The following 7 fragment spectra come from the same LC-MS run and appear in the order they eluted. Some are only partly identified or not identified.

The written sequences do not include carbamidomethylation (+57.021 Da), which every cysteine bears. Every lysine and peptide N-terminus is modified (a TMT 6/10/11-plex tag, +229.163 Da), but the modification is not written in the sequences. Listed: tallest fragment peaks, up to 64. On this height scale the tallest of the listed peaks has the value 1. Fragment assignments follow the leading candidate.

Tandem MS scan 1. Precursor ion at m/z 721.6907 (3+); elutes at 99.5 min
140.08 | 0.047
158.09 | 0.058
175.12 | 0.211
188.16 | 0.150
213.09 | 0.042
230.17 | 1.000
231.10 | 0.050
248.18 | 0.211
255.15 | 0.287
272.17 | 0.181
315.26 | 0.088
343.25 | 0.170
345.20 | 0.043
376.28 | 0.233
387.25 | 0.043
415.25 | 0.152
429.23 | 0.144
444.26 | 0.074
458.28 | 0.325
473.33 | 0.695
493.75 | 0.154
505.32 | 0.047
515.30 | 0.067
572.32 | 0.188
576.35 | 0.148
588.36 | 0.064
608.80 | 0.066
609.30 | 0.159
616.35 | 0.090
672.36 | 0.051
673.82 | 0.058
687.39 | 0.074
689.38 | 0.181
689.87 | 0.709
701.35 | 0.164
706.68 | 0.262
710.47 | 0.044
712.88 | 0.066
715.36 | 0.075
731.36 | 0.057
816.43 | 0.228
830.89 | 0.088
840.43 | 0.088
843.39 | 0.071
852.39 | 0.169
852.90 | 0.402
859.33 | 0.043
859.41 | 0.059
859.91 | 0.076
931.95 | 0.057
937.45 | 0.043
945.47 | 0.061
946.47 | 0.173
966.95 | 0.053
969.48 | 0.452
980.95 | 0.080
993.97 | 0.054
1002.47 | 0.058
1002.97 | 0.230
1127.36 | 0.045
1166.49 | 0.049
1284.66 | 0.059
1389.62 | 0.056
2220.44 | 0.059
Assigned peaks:
175.12	y1+ +R
272.17	y2+ +P
444.26	y4+ +AT
572.32	y5+ +Q
701.35	y6+ +E
429.23	y7++ +R
493.75	y8++ +E
608.80	y10++ +TE
852.39	y15++
343.25	b1+ +I
458.28	b2+ +D
515.30	b3+ +G
616.35	b4+ +T
687.39	b5+ +A
816.43	b6+ +E
945.47	b7+ +E
859.41	b13++
993.97	b16++ +ATP
158.09	y1-NH3+
255.15	y2-NH3+
840.43	y7-NH3+
969.48	y8-NH3+
843.39	y15-H2O++
315.26	a1+
588.36	a4+
715.36	precursor-NH3+++
230.17	intact tag
609.30	y10++ 13C
852.90	y15++ 13C
859.91	b13++ 13C
946.47	b7+ 13C
Proposed peptide: IDGTAEETEEREQATPR picked at isotope +2 (almost certain)

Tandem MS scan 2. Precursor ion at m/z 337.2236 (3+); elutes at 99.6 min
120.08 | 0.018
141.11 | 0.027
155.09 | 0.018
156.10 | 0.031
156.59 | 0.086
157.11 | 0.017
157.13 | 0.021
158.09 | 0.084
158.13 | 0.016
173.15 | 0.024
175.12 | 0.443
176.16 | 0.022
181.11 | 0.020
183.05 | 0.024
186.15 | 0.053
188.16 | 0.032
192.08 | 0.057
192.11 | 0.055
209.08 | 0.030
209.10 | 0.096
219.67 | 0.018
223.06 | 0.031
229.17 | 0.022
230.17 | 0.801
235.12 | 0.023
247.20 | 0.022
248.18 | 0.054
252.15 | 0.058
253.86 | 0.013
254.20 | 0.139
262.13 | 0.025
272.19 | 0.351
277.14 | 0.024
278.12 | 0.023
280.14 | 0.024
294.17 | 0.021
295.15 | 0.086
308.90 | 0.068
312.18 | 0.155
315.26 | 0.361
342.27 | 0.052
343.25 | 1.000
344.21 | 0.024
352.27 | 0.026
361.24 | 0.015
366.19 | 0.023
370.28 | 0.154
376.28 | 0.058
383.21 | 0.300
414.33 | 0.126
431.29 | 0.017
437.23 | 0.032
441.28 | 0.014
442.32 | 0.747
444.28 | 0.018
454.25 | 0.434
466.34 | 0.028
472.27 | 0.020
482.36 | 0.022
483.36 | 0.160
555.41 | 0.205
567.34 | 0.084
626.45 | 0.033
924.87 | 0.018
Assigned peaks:
175.12	y1+ +R
312.18	y2+ +H
156.59	y2++
383.21	y3+ +A
192.11	y3++
454.25	y4+ +A
567.34	y5+ +L
343.25	b1+ +I
442.32	b2+ +V
555.41	b3+ +L
626.45	b4+ +A
157.11	y1-H2O+
158.09	y1-NH3+
294.17	y2-H2O+
295.15	y2-NH3+
366.19	y3-NH3+
437.23	y4-NH3+
315.26	a1+
414.33	a2+
181.11	internal-AH-CO
209.10	internal-AH
280.14	internal-AAH
230.17	intact tag
Proposed peptide: IVLAAHR picked at isotope +1 (highly likely)

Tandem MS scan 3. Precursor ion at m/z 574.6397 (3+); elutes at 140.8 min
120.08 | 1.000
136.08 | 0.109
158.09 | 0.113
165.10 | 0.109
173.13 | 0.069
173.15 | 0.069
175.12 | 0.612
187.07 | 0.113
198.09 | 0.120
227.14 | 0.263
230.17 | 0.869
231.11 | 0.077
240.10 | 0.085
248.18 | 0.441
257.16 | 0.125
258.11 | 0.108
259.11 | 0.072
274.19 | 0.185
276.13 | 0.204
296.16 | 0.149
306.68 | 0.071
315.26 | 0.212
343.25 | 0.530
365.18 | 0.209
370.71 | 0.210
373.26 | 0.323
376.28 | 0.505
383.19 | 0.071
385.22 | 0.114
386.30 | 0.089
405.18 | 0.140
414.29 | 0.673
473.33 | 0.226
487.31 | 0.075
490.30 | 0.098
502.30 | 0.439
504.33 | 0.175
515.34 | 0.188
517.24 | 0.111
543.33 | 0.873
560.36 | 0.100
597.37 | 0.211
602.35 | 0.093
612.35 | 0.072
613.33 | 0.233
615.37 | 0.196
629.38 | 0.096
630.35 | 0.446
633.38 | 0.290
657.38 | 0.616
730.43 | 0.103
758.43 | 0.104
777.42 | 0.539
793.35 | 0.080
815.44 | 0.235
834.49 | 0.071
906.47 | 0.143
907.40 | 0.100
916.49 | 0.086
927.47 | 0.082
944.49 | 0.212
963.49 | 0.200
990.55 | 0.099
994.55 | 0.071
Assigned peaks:
175.12	y1+ +R
274.19	y2+ +V
373.26	y3+ +V
502.30	y4+ +E
630.35	y5+ +Q
777.42	y6+ +F
906.47	y7+ +E
963.49	y8+ +G
343.25	b1+ +L
414.29	b2+ +A
543.33	b3+ +E
657.38	b4+ +N
758.43	b5+ +T
815.44	b6+ +G
944.49	b7+ +E
158.09	y1-NH3+
257.16	y2-NH3+
612.35	y5-H2O+
613.33	y5-NH3+
306.68	y5-H2O++
927.47	b7-NH3+
315.26	a1+
386.30	a2+
515.34	a3+
629.38	a4+
730.43	a5+
916.49	a7+
187.07	internal-GE
240.10	internal-QE-H2O
258.11	internal-QE
276.13	internal-FQ
405.18	internal-EFQ
120.08	F immonium
230.17	intact tag
Proposed peptide: LAENTGEFQEVVR picked at isotope +1 (almost certain)

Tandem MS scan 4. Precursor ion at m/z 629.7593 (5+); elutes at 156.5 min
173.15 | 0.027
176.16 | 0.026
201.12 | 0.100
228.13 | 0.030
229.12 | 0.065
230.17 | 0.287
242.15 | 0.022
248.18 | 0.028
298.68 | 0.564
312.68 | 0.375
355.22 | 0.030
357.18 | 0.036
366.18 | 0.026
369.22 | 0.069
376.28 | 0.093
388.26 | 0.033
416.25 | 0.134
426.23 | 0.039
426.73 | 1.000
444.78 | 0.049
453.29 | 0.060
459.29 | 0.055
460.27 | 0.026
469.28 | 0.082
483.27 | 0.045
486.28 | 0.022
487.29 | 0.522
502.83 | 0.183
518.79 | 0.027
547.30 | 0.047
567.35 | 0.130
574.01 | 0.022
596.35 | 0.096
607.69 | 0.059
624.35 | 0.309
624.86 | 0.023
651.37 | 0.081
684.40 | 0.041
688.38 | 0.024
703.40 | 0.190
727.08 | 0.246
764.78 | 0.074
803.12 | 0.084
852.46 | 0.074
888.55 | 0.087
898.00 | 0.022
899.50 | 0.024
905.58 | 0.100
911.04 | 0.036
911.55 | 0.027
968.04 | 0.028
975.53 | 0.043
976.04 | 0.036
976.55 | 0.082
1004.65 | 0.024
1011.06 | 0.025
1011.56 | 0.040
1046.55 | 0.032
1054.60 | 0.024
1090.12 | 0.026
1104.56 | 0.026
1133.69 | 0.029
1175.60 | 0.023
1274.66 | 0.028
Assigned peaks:
376.28	y1+ +K
905.58	y5+
453.29	y5++
1004.65	y6+ +V
502.83	y6++
1133.69	y7+ +E
567.35	y7++
624.86	y8++ +D
574.01	y10+++ +NK
911.04	y11++ +T
607.69	y11+++
976.55	y12++ +M
651.37	y12+++
684.40	y13+++ +V
1054.60	y14++ +G
703.40	y14+++
1090.12	y15++ +A
727.08	y15+++
764.78	y16+++ +I
803.12	y17+++ +D
416.25	b1+ +W
487.29	b2+ +A
624.35	b3+ +H
312.68	b3++
369.22	b4++ +L
852.46	b5+ +D
426.73	b5++
483.27	b6++ +I
518.79	b7++ +A
547.30	b8++ +G
888.55	y5-NH3+
444.78	y5-NH3++
968.04	y12-NH3++
469.28	b2-H2O+
388.26	a1+
459.29	a2+
596.35	a3+
201.12	internal-LD-CO
228.13	internal-AGV
229.12	internal-LD
242.15	internal-IAG
357.18	internal-DIAG
366.18	internal-HLD
688.38	internal-TNKD
230.17	intact tag
Proposed peptide: WAHLDIAGVMTNKDEVPYLRK picked at isotope +1 (almost certain)

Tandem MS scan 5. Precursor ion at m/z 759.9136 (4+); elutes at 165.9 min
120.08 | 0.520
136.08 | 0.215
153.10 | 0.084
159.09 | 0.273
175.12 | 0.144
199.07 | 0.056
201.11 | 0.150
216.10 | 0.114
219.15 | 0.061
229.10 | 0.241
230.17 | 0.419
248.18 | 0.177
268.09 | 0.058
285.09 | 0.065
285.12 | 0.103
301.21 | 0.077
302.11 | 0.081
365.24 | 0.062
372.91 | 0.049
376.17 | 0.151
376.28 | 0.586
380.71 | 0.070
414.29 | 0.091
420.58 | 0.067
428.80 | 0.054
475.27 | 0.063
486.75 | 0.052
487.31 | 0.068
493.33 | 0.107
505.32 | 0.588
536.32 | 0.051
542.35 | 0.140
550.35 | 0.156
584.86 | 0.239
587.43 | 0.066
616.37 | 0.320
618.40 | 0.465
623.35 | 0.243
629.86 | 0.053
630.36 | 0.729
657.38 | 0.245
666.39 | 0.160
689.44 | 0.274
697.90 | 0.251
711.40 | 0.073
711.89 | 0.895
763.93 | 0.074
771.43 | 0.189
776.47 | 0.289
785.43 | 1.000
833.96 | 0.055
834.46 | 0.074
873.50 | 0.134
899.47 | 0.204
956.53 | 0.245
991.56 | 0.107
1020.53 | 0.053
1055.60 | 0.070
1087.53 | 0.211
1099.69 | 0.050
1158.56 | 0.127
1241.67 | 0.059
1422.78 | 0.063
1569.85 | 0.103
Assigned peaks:
376.28	y1+ +K
505.32	y2+ +E
618.40	y3+ +L
689.44	y4+ +A
776.47	y5+ +S
991.56	y7+ +SQ
587.43	b1+ +K
428.80	b4++ +LGV
493.33	b5++ +E
1099.69	b6+ +N
550.35	b6++
630.36	b7++ +C
1422.78	b8+ +Y
711.89	b8++
1569.85	b9+ +F
785.43	b9++
833.96	b10++ +P
899.47	b11++ +M
487.31	y2-H2O+
201.11	internal-PM-CO
216.10	internal-SQ
229.10	internal-PM
376.17	internal-FPM
120.08	F immonium
136.08	Y immonium
230.17	intact tag
834.46	b10++ 13C
Proposed peptide: KLGVENCYFPMFVSQSALEK picked at isotope +2 (almost certain)

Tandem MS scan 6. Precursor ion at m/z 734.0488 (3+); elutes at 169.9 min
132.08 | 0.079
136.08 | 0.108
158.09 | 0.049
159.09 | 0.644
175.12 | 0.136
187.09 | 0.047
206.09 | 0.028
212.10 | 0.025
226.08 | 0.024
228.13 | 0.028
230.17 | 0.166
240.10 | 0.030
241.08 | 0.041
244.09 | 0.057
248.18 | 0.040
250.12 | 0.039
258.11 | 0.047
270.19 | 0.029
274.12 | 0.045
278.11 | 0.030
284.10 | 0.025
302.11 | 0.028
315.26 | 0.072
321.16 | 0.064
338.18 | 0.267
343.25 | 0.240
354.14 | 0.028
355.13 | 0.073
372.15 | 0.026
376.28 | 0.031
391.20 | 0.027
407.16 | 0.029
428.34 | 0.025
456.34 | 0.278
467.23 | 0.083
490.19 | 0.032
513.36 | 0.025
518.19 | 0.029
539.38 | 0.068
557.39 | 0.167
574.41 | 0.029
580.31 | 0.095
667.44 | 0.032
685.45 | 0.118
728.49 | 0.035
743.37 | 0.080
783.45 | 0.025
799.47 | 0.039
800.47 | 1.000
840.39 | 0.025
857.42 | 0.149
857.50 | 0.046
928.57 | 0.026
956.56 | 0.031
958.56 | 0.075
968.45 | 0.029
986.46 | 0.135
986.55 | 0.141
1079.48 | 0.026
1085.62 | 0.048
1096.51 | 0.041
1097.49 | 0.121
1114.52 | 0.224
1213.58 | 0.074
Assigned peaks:
175.12	y1+ +R
338.18	y2+ +Y
467.23	y3+ +E
580.31	y4+ +L
743.37	y5+ +Y
857.42	y6+ +N
986.46	y7+ +E
1114.52	y8+ +Q
1213.58	y9+ +V
343.25	b1+ +L
456.34	b2+ +L
557.39	b3+ +T
685.45	b4+ +Q
800.47	b5+ +D
986.55	b6+ +W
1085.62	b7+ +V
158.09	y1-NH3+
321.16	y2-NH3+
840.39	y6-NH3+
968.45	y7-H2O+
1096.51	y8-H2O+
1097.49	y8-NH3+
539.38	b3-H2O+
667.44	b4-H2O+
783.45	b5-NH3+
315.26	a1+
428.34	a2+
958.56	a6+
228.13	internal-VQ
240.10	internal-QE-H2O
244.09	internal-QD
250.12	internal-NY-CO
258.11	internal-QE
274.12	internal-DW-CO
278.11	internal-NY
302.11	internal-DW
354.14	internal-QEN-H2O
372.15	internal-QEN
391.20	internal-NYL
407.16	internal-ENY
136.08	Y immonium
159.09	W immonium
230.17	intact tag
Proposed peptide: LLTQDWVQENYLEYR picked at isotope +1 (almost certain)

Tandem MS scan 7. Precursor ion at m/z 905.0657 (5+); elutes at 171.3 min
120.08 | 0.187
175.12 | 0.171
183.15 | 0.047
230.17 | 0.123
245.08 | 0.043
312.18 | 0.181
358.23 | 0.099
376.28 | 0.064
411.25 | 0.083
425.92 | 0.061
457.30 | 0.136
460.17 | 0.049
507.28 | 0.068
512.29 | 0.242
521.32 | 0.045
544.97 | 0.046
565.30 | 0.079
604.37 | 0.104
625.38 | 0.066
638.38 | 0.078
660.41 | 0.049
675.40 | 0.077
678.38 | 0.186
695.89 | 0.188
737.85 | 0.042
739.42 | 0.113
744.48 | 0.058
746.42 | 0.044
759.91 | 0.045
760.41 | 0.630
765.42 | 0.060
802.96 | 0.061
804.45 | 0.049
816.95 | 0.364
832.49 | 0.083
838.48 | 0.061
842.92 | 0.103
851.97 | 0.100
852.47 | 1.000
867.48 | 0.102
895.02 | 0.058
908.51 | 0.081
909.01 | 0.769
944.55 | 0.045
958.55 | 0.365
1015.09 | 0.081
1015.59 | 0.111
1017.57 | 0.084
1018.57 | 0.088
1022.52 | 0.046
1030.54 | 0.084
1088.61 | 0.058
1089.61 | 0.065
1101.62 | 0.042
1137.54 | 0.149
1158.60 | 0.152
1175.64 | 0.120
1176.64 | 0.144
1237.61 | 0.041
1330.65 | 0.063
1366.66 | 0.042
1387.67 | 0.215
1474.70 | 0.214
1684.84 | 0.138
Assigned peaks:
175.12	y1+ +R
312.18	y2+ +H
411.25	y3+ +V
512.29	y4+ +T
625.38	y5+ +I
739.42	y6+ +N
867.48	y7+ +Q
1030.54	y8+ +Y
1158.60	y9+ +Q
1330.65	y11+ +GD
1387.67	y12+ +G
1474.70	y13+ +S
737.85	y13++
1684.84	y15+ +PL
842.92	y15++
358.23	b1+ +Q
457.30	b2+ +V
604.37	b3+ +F
675.40	b4+ +A
804.45	b5+ +E
638.38	b7++ +NK
695.89	b8++ +D
760.41	b9++ +E
816.95	b10++ +I
852.47	b11++ +A
909.01	b12++ +L
958.55	b13++ +V
1015.09	b14++ +L
245.08	internal-DE
120.08	F immonium
230.17	intact tag
1015.59	b14++ 13C
Proposed peptide: QVFAENKDEIALVLFGTDGTDN(+0.98)PLSGGDQYQNITVHR (about even) / QVFAENKDEIALVLFGTDGTDNPLSGGDQYQNITVHR picked at isotope +1 (less likely)

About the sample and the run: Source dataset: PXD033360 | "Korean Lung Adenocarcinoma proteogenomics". The sample is from Homo sapiens. Sample conditions: material: lung tissue; clinical group: never-smoker lung adenocarcinoma without EGFR or ALK alteration; extract: tryptic peptides, high-pH reversed-phase fraction, global proteome; fraction: 22. The sample was digested using trypsin. Instrument: Q Exactive, HCD.